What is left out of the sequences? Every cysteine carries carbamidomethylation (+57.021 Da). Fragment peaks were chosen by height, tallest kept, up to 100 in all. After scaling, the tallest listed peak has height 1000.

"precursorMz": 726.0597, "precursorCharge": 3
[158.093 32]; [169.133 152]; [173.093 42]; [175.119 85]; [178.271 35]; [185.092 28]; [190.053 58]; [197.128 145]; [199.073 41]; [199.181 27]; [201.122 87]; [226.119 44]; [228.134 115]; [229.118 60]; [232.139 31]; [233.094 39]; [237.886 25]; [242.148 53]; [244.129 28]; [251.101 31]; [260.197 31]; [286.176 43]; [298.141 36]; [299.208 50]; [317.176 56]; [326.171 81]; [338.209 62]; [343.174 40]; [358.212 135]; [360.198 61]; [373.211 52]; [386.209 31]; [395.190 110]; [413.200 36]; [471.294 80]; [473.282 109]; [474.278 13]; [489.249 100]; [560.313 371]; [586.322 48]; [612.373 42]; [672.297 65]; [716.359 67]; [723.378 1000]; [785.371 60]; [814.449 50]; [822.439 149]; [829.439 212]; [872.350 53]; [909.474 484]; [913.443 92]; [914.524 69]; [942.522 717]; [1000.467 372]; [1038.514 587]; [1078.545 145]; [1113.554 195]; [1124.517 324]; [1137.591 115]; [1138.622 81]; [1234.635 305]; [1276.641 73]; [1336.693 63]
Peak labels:
mz,ion
175.119,y1
232.139,y2
360.198,y3
473.282,y4
560.313,y5
723.378,y6
822.439,y7
909.474,y8
1038.514,y9
1137.591,y10
1234.635,y11
229.118,b2
716.359,b6
829.439,b7
942.522,b8
158.093,y1-17
343.174,y3-17
1336.693,b12-18
201.122,a2
169.133,int. PV-28
197.128,int. PV
242.148,int. IQ
244.129,int. DK
251.101,int. YS
326.171,int. PVE
358.212,int. PFL
413.200,int. PVES
471.294,int. PFLL
Leading candidate: DLDKPFLLPVESVYSIQGR (99%)
Chemical formula: C100H158N24O30 | Calculated mass: 2175.1576 Da | Error: -0.1 ppm | Share of listed intensity explained: 66% | Bonds covered: 14 of 18 | Observed mass: 2175.157 Da

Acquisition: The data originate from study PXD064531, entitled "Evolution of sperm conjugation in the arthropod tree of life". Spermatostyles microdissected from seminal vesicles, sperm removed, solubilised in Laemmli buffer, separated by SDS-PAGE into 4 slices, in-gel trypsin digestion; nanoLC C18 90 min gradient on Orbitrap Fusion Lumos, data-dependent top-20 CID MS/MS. The peptides result from digestion with trypsin. Spectrometer: Orbitrap Fusion Lumos.